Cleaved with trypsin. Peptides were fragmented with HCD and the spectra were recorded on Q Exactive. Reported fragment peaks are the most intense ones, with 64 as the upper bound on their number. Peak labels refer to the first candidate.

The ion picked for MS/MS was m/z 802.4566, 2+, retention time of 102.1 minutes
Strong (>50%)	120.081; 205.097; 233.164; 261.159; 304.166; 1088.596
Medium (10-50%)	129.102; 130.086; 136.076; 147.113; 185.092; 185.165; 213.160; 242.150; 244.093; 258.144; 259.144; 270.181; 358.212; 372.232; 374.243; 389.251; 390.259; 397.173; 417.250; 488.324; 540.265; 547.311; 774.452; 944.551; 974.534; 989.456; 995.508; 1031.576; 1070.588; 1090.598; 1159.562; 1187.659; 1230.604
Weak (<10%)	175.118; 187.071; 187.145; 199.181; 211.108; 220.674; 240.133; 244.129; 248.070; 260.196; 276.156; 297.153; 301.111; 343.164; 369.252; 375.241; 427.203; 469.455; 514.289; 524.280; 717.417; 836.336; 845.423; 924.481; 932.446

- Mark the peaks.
  147.113	y1+ +K
276.156	y2+ +E
547.311	y5+ +GTI
717.417	y7+ +GI
944.551	y10+ +GIG
1031.576	y11+ +S
1088.596	y12+ +G
1187.659	y13+ +V
205.097	b2+ +FG
304.166	b3+ +V
417.250	b4+ +L
129.102	y1-H2O+
130.086	y1-NH3+
258.144	y2-H2O+
1070.588	y12-H2O+
244.129	internal VGS
270.181	internal GVL
369.252	internal GVLV
120.081	immonium F

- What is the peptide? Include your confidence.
  * FGVLVGSGIGGIGTIEK: 99%

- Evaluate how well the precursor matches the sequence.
  The mass error is +0.3 ppm, as the calculated m/z is 802.4563.

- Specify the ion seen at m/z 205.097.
  The annotation at m/z 205.097 is b2+, which stands for the first 2 residues (FG), charge 1+.